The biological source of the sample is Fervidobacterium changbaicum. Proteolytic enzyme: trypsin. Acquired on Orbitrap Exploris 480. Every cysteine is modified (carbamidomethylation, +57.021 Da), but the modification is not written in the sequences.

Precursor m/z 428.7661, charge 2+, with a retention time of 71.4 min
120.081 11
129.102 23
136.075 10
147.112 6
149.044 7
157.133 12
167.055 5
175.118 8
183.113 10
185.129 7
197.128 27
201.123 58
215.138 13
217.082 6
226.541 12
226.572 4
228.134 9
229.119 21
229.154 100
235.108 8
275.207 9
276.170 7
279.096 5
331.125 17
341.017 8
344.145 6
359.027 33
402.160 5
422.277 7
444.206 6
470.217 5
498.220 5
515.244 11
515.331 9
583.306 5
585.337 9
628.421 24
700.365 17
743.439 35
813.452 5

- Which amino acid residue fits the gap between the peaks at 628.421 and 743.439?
  The gap comes to 115.018. The residue that fits is aspartate (D), residue mass 115.027.

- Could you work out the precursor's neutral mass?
  Using (m/z − 1.00728) × 2, the mass is 855.518 Da.

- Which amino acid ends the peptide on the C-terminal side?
  Arginine [R].

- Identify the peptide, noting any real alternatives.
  {"IDLNILR": "95%"}

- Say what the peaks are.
  m/z 175.118: y_1
m/z 515.331: y_4
m/z 628.421: y_5
m/z 743.439: y_6
m/z 229.119: b_2
m/z 201.123: a_2